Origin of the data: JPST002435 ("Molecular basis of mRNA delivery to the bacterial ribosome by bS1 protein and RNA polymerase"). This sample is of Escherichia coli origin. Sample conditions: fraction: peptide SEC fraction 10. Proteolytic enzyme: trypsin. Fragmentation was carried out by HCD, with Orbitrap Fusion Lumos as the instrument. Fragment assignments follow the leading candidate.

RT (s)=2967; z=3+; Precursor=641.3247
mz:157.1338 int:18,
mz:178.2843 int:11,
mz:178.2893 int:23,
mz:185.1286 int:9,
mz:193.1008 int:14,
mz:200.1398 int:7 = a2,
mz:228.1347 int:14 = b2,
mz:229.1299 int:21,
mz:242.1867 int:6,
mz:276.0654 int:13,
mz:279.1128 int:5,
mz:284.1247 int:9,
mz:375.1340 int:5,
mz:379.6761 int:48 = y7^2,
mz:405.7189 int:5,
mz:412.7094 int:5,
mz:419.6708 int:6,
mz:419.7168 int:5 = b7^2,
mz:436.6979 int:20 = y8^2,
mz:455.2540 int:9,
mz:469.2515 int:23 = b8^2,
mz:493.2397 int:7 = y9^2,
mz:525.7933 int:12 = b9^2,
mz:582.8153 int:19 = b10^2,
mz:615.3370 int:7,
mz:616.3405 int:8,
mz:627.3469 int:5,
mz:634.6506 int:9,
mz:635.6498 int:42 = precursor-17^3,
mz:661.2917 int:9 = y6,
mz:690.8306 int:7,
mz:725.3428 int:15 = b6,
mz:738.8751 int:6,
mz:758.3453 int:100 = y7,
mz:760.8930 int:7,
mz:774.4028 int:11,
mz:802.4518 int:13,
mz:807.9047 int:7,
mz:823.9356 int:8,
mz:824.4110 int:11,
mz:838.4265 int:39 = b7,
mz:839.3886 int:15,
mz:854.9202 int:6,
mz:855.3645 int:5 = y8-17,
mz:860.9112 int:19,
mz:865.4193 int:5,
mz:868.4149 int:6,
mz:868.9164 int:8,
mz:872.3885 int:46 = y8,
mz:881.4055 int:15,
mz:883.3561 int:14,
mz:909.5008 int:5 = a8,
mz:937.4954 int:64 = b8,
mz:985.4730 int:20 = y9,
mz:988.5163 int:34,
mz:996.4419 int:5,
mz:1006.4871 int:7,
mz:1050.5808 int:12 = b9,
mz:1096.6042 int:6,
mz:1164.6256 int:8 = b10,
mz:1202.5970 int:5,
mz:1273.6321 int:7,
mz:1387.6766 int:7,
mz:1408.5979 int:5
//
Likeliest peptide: LNHC[Carbamidomethyl]SLLVINPGNNNDK - 90%
PTMs: carbamidomethylation on C4
Theoretical neutral mass: 1920.9476 Da
Share of listed intensity explained: 55%
Protein: Cyclic di-GMP binding protein BcsE (bcsE, P37657)
Taxon: Escherichia coli
Precursor neutral mass: 1920.952 Da
Order taken from the database: L1-N2, H3-L6, G12-K17